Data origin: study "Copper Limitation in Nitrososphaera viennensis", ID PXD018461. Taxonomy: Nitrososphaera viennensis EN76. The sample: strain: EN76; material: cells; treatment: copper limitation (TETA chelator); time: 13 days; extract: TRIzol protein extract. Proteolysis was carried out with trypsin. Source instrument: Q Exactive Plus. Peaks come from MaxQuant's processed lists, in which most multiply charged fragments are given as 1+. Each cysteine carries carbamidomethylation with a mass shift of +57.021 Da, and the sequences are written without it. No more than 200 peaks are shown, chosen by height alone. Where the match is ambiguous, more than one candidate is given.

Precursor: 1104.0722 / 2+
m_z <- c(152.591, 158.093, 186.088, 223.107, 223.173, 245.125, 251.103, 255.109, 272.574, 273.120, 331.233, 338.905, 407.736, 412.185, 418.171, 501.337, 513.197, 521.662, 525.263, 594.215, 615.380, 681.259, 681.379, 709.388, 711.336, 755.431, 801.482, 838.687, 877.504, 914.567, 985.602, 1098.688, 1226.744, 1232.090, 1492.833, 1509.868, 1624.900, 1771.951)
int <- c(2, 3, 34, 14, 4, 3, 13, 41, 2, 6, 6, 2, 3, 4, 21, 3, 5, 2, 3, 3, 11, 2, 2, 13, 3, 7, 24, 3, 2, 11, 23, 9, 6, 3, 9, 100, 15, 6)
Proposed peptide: NASYFDPGEQLALSVNGLALK
Est. probability: 0.99
Formula: C99H155N25O32; Precursor error: +1.3 ppm; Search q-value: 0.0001; Protein: Putative dihydroorotate dehydrogenase (NVIE_028390, A0A060HNR5); Stretches of unproven order: N1-A2, P7-E9, S14-V15, G17-L18, A19-K21
Interpreted peaks: [(158.09, "a2"), (186.09, "b2"), (223.11, "SY-CO internal"), (245.13, "a3"), (251.10, "SY internal"), (255.11, "b3-H2O"), (273.12, "b3"), (331.23, "y3"), (412.19, "PGEQ internal"), (418.17, "b4-H2O"), (501.34, "y5"), (513.20, "SYFD internal"), (525.26, "PGEQL internal"), (615.38, "y6"), (681.26, "b6-NH3"), (755.43, "y15++"), (801.48, "y8"), (914.57, "y9"), (985.60, "y10"), (1098.69, "y11"), (1226.74, "y12"), (1492.83, "y15-NH3"), (1509.87, "y15"), (1624.90, "y16"), (1771.95, "y17")]